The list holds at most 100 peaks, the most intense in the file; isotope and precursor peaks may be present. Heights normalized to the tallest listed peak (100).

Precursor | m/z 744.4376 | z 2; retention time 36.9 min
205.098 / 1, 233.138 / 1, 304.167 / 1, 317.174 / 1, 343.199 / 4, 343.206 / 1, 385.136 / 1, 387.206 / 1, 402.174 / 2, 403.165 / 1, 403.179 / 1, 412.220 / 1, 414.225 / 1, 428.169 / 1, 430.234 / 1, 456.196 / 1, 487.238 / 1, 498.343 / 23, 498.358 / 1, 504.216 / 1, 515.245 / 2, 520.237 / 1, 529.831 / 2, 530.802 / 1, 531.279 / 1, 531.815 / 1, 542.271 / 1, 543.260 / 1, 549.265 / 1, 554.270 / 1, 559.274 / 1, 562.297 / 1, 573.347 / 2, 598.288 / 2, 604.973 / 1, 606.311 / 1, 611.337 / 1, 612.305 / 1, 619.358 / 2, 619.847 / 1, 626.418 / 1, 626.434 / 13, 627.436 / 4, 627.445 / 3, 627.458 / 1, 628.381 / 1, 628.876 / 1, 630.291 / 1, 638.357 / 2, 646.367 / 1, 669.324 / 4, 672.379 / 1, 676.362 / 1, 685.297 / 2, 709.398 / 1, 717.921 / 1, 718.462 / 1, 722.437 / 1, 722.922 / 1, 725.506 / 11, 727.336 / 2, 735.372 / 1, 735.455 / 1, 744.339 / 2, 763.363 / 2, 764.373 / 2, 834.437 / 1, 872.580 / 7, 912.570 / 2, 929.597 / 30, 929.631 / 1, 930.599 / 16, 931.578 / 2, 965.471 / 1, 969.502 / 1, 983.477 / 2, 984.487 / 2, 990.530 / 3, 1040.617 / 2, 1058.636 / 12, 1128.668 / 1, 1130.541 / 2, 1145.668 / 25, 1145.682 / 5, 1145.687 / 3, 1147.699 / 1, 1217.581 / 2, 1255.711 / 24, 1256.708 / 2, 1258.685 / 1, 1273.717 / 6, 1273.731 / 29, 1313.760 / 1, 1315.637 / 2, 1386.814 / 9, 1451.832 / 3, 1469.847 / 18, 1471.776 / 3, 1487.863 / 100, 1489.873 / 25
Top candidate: TLQSEGFVKPILR (0.99)
Modifications: none
Elemental formula: C68H114N18O19
Matched intensity: 69%
Bonds covered: 10 of 12
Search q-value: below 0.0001
Precursor neutral mass: 1486.861 Da
Residues whose order the peaks leave open: P10-L12
Assignments:
1487.863  prec
929.597  y8
1273.731  y11
1145.668  y10
1255.711  y11-H2O
498.343  y4
930.599  y8 M+1
626.434  y5
1058.636  y9
725.506  y6
1386.814  y12
872.580  y7
343.199  b3
627.436  y5 M+1
990.530  b9
763.363  b7
573.347  y10++
598.288  b6-H2O
529.831  y9++
1256.708  y11-H2O M+1
1040.617  y9-H2O
912.570  y8-NH3
559.274  b5
531.279  a5
430.234  b4
205.098  GF internal
735.372  a7
412.220  b4-H2O
1313.760  b12
304.167  GFV internal

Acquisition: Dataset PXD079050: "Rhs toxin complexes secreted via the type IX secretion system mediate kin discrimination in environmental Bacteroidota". Taxonomy: Chryseobacterium nematophagum. The proteins underwent trypsin digestion. The instrument in this experiment was timsTOF HT.